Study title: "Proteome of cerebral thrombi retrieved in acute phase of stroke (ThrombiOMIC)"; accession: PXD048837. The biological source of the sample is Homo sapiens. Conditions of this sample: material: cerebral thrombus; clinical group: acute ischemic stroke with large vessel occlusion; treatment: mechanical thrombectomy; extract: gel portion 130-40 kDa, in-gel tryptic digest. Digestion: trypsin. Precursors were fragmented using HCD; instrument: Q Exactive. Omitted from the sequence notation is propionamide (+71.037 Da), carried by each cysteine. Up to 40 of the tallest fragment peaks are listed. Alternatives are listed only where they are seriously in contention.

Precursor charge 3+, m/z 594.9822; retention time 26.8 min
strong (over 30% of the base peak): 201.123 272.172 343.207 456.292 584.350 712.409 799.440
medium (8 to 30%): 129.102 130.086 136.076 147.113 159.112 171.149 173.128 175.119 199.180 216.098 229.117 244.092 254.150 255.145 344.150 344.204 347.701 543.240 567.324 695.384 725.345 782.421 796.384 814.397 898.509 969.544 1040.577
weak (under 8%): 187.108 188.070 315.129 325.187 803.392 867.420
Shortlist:
  DLDQASLAAVSQQLAPR - high, 99%
Chemical formula: C75H127N23O27 | Precursor mass error: -1.3 ppm | Explained intensity: 84% | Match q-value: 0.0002 | Order taken from the database: D1-L2, D3-A5, S6-L7
Peak assignments: 175.119 is y1; 272.172 is y2; 343.207 is y3; 456.292 is y4; 584.350 is y5; 712.409 is y6; 799.440 is y7; 898.509 is y8; 969.544 is y9; 1040.577 is y10; 229.117 is b2; 543.240 is b5; 814.397 is b8; 255.145 is y2-NH3; 567.324 is y5-NH3; 695.384 is y6-NH3; 782.421 is y7-NH3; 725.345 is b7-H2O; 796.384 is b8-H2O; 867.420 is b9-H2O; 201.123 is a2; 159.112 is internal VS-CO; 187.108 is internal VS; 216.098 is internal SQ; 244.092 is internal DQ; 315.129 is internal DQA